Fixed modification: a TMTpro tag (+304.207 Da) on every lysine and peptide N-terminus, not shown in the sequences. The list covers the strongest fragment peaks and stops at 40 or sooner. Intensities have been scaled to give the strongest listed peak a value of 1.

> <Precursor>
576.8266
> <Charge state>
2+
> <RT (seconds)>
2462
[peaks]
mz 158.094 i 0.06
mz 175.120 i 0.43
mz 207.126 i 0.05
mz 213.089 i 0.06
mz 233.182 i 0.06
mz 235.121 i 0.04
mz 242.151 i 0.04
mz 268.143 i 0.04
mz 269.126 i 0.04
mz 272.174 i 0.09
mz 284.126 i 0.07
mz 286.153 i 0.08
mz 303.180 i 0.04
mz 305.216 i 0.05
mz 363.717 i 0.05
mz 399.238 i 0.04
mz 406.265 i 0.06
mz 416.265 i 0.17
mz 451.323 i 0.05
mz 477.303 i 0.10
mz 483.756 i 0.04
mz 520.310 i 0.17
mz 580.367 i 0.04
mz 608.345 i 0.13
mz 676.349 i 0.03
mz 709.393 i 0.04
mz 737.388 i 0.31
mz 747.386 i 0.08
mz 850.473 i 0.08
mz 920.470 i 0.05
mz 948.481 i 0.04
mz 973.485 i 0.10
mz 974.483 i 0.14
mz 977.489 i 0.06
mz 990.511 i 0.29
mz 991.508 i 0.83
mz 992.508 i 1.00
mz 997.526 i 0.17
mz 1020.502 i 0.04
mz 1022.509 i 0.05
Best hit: TAMELQR (prob. 99%)
Modified residues: only the fixed ones
Molecular formula: C42[13C]7H86N12[15N]2O15S
Monoisotopic mass: 1151.6293 Da
Explained intensity: 32%
Cleavages seen: 6 of 6
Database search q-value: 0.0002
Species: Mus musculus
Residues whose order the peaks leave open: none
Peaks accounted for:
- y1-NH3, 158.094
- y1, 175.120
- y2-NH3, 286.153
- y2, 303.180
- whole tag, 305.216
- y3-NH3, 399.238
- b1, 406.265
- y3, 416.265
- b2, 477.303
- b3, 608.345
- y5, 676.349
- a4, 709.393
- b4, 737.388
- y6, 747.386
- b5, 850.473

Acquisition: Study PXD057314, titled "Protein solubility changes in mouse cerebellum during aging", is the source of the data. In terms of species, the sample is from Mus musculus. Experimental condition: run type: fraction series; material: cerebellum; fraction: 54. Protease for the digest: trypsin. Data were collected with HCD fragmentation on Orbitrap Exploris 480.